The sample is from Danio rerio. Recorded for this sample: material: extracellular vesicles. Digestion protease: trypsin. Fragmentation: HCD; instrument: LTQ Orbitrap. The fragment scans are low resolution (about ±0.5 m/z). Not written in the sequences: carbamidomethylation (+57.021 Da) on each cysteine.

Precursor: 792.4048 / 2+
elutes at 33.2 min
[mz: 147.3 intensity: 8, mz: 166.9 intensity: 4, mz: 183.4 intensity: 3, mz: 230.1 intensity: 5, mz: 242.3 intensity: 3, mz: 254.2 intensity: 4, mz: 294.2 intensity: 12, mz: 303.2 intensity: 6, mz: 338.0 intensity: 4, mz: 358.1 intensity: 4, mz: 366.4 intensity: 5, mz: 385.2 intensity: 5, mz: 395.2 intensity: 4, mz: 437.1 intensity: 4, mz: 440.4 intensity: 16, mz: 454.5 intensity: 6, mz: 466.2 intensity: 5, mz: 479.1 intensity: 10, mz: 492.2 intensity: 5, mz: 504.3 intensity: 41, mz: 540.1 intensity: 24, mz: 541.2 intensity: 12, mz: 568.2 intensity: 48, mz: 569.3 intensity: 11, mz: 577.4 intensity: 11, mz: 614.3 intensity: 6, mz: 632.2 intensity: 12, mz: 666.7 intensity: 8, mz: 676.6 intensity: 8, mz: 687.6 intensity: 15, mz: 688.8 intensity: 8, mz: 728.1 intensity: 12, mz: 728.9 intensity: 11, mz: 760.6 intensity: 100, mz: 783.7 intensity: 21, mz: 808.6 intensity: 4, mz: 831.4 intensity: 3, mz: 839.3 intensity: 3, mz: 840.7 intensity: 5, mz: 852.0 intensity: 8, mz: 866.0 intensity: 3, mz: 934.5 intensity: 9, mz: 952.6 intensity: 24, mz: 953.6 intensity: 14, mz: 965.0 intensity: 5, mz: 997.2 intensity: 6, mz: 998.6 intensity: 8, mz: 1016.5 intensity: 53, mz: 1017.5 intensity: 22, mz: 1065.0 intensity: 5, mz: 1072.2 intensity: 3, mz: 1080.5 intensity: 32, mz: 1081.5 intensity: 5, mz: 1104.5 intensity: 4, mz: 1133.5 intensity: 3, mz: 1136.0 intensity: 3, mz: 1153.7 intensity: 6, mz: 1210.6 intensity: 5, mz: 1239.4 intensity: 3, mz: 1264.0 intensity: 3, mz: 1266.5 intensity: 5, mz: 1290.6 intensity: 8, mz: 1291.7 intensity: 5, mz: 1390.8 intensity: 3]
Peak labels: 294.2 = y2, 303.2 = b3, 504.3 = y4, 540.1 = a6, 568.2 = b6, 569.3 = b6+i, 577.4 = y10^2, 614.3 = y5-H2O, 632.2 = y5 or y12-H2O^2, 783.7 = precursor-H2O^2, 839.3 = b9, 934.5 = b10-H2O, 1016.5 = y9, 1017.5 = y9+i, 1080.5 = b11, 1081.5 = b11+i, 1153.7 = y10, 1210.6 = y11, 1290.6 = b13, 1291.7 = b13+i
Matches:
  MGNAGHPSSLKPIM[+15.9949]K	0.99
Mods: oxidation on M14 | Molecular formula: C67H114N20O20S2 | Monoisotopic mass: 1582.7960 Da | Precursor error: -0.6 ppm | Precursor neutral mass: 1582.795 Da | Specificity: one end was not made by the enzyme